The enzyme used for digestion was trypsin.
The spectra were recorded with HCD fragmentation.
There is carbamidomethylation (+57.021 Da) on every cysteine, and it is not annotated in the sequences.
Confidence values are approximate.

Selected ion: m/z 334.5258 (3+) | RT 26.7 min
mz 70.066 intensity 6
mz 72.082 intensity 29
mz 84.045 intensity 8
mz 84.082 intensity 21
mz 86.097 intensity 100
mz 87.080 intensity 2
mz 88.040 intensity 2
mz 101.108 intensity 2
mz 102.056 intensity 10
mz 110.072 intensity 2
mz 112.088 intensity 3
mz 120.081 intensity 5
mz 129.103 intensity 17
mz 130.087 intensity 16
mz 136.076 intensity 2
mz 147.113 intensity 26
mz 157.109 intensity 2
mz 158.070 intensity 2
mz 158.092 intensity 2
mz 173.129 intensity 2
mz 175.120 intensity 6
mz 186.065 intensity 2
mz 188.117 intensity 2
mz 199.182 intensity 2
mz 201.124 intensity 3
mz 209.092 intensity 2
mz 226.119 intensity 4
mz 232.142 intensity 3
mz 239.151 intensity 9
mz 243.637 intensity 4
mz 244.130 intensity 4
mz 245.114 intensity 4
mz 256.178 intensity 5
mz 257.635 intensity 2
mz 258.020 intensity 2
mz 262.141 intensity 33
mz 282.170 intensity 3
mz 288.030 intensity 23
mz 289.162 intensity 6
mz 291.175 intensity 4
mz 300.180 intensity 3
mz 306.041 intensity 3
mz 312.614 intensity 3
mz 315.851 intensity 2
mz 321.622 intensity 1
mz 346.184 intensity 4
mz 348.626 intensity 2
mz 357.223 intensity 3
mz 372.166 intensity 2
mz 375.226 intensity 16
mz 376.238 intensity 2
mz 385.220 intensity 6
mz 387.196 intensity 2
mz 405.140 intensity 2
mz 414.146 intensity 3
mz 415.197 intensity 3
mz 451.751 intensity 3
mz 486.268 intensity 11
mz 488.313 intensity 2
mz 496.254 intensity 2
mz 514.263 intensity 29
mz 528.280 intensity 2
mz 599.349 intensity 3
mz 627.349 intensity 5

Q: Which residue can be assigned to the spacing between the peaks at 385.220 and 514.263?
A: A difference of 129.043 is observed; it matches glutamate (E), residue mass 129.043.

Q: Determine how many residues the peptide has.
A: The peptide is 8 residues long.

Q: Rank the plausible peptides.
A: {"VREELIDK": 0.90}

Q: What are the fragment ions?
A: 86.097 Imm-L/I; 262.141 y2; 72.082 Imm-V; 514.263 b4; 147.113 y1; 84.082 Imm-K-NH3; 129.103 y1-H2O; 130.087 y1-NH3; 375.226 y3; 486.268 a4; 102.056 Imm-E; 239.151 b2-NH3; 84.045 Imm-E-H2O; 385.220 b3; 256.178 b2; 627.349 b5; 245.114 y2-NH3; 244.130 y2-H2O; 451.751 y7++; 357.223 a3; 112.088 Imm-R-NH3; 415.197 REE internal; 599.349 y5-H2O; 488.313 y4; 496.254 b4-H2O; 528.280 REEL internal; 257.635 b4++; 101.108 Imm-K; 188.117 y3++; 88.040 Imm-D

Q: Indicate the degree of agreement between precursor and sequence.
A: Against the calculated m/z of 334.5257, the error is +0.3 ppm.

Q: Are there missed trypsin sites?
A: Missed after R2; count 1.

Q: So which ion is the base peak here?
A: m/z 86.097 corresponds to Imm-L/I, i.e. the immonium ion of leucine or isoleucine.